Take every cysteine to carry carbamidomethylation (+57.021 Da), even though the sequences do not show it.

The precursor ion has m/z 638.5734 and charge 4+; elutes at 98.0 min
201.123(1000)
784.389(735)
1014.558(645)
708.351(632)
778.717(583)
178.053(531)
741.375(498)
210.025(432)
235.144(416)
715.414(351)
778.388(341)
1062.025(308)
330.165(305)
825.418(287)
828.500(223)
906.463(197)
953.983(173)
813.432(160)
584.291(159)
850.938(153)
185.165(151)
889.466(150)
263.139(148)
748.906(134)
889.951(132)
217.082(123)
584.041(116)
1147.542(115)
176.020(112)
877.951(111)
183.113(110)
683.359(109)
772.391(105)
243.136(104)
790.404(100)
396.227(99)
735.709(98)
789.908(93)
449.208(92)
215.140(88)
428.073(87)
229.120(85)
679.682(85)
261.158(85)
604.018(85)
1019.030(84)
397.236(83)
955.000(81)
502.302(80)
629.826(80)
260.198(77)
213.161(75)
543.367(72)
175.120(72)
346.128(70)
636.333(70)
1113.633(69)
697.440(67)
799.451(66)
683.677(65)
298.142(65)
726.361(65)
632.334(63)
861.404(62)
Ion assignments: 183.113 is b2-H2O, 201.123 is b2, 243.136 is y4-NH3 2+, 260.198 is y2, 330.165 is b3, 346.128 is int(SEE), 397.236 is y6 2+, 502.302 is y4, 636.333 is y15 3+, 708.351 is y17 3+, 741.375 is y18 3+, 784.389 is y19 3+, 789.908 is y12 2+, 790.404 is y12 2+ iso1, 825.418 is y13 2+, 889.466 is y14 2+, 953.983 is y15 2+, 1062.025 is y17 2+
Likeliest peptide: SLEVSEEKANQREEEYKNQIK, probability 0.99
Modified residues: none
Formula: C107H175N31O41
Bond coverage: 10 of 20
Neutral mass: 2550.264 Da

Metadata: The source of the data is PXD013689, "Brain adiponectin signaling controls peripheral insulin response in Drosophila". In terms of species, the sample is from Drosophila melanogaster. Experimental condition: material: whole larvae lysate; extract: anti-Myc immunoprecipitation. The protease used was trypsin. Measured on Q Exactive.